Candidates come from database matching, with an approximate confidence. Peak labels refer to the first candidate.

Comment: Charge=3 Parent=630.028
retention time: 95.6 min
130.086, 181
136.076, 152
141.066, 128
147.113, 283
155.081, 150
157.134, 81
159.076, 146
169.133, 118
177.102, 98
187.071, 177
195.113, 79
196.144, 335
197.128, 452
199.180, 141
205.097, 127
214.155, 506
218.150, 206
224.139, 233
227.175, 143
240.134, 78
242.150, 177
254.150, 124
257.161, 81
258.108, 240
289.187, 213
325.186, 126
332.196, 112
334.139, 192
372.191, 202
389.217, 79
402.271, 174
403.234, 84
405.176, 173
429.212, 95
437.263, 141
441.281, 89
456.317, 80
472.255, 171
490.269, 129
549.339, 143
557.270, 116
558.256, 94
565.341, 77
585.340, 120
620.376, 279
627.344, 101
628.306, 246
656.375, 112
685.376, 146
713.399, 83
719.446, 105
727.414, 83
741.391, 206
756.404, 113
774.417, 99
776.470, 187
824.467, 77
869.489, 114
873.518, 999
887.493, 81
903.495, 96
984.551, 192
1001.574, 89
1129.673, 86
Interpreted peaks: 147.113 -> y1 +K | 218.150 -> y2 +A | 289.187 -> y3 +A | 402.271 -> y4 +I | 549.339 -> y5 +F | 620.376 -> y6 +A | 719.446 -> y7 +V | 776.470 -> y8 +G | 873.518 -> y9 +P | 437.263 -> y9++ | 1001.574 -> y10 +Q | 1129.673 -> y11 +K | 565.341 -> y11++ | 242.150 -> b2 +QL | 389.217 -> b3 +F | 887.493 -> b8 | 130.086 -> y1-NH3 | 984.551 -> y10-NH3 | 224.139 -> b2-H2O | 372.191 -> b3-NH3 | 429.212 -> b4-NH3 | 557.270 -> b5-H2O | 558.256 -> b5-NH3 | 628.306 -> b6-H2O | 741.391 -> b7-H2O | 869.489 -> b8-H2O | 214.155 -> a2 | 155.081 -> int. PG | 159.076 -> int. GE-CO | 177.102 -> int. FG-CO | 187.071 -> int. GE | 205.097 -> int. FG | 254.150 -> int. PGV | 257.161 -> int. KQ | 258.108 -> int. GEA | 325.186 -> int. PGVA | 332.196 -> int. AFI | 334.139 -> int. FGE | 403.234 -> int. AFIA | 405.176 -> int. FGEA | 441.281 -> int. AIKQ | 472.255 -> int. PGVAF | 585.340 -> int. PGVAFI
Peptide matches: {"QLFGEAIKQPGVAFIAAK": "99%"}
PTMs: none | Formula: C89H142N22O23 | Intensity explained: 73% | Backbone bonds with an ion: 13 of 17 | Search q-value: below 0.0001 | Observed mass: 1887.062 Da | Order taken from the database: Q1-L2, G4-I7

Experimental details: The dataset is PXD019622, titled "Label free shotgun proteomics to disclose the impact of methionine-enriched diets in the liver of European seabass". Sample organism: Dicentrarchus labrax. Digested with trypsin. The data come from Q Exactive.